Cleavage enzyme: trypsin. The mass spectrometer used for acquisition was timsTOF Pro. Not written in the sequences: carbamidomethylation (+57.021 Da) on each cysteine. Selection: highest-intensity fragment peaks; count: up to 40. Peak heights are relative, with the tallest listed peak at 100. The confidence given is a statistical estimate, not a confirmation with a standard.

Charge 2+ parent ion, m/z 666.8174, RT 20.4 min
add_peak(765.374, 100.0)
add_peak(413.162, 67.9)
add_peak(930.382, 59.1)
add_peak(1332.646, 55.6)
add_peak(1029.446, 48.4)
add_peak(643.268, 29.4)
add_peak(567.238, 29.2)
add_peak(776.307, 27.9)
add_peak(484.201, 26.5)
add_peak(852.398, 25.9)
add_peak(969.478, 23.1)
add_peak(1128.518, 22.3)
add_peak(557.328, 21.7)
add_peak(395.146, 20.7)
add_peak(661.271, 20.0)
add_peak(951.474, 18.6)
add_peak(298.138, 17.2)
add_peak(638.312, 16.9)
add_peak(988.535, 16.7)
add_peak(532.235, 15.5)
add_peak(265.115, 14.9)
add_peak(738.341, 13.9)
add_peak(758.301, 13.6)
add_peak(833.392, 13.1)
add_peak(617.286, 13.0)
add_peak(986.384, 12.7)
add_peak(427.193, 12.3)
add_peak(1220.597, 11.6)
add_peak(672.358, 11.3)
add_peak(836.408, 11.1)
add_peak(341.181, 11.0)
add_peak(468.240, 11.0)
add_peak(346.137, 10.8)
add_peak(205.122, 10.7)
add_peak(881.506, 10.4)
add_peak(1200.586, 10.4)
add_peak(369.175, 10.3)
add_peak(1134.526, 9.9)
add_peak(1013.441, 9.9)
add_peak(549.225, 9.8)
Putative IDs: {"EYAPAEDPGVVSV": "almost certain"}
Modifications: none; Calculated mass: 1331.6245 Da; Explained intensity: 53%; Bond coverage: 7 of 12; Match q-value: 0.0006; Specificity: one end was not made by the enzyme; Order not fixed by the main ion series: E1-A3, P4-A5, P8-G9, S12-V13
Ions assigned:
add_peak(765.374, 100.0) <?>
add_peak(413.162, 67.9) <int(PAED)>
add_peak(930.382, 59.1) <b9+>
add_peak(1332.646, 55.6) <?>
add_peak(1029.446, 48.4) <b10+>
add_peak(643.268, 29.4) <b6-H2O+>
add_peak(567.238, 29.2) <int(PAEDPG)>
add_peak(776.307, 27.9) <b7+>
add_peak(484.201, 26.5) <?>
add_peak(852.398, 25.9) <?>
add_peak(969.478, 23.1) <y10+>
add_peak(1128.518, 22.3) <b11+>
add_peak(557.328, 21.7) <y6+>
add_peak(395.146, 20.7) <?>
add_peak(661.271, 20.0) <b6+>
add_peak(951.474, 18.6) <y10-H2O+>
add_peak(298.138, 17.2) <int(PAE)>
add_peak(638.312, 16.9) <?>
add_peak(988.535, 16.7) <?>
add_peak(532.235, 15.5) <b5+>
add_peak(265.115, 14.9) <a2+>
add_peak(738.341, 13.9) <?>
add_peak(758.301, 13.6) <b7-H2O+>
add_peak(833.392, 13.1) <?>
add_peak(617.286, 13.0) <?>
add_peak(986.384, 12.7) <?>
add_peak(427.193, 12.3) <?>
add_peak(1220.597, 11.6) <?>
add_peak(672.358, 11.3) <y7+>
add_peak(836.408, 11.1) <?>
add_peak(341.181, 11.0) <?>
add_peak(468.240, 11.0) <?>
add_peak(346.137, 10.8) <b3-H2O+>
add_peak(205.122, 10.7) <y2+>
add_peak(881.506, 10.4) <?>
add_peak(1200.586, 10.4) <?>
add_peak(369.175, 10.3) <int(APAE)>
add_peak(1134.526, 9.9) <?>
add_peak(1013.441, 9.9) <?>
add_peak(549.225, 9.8) <?>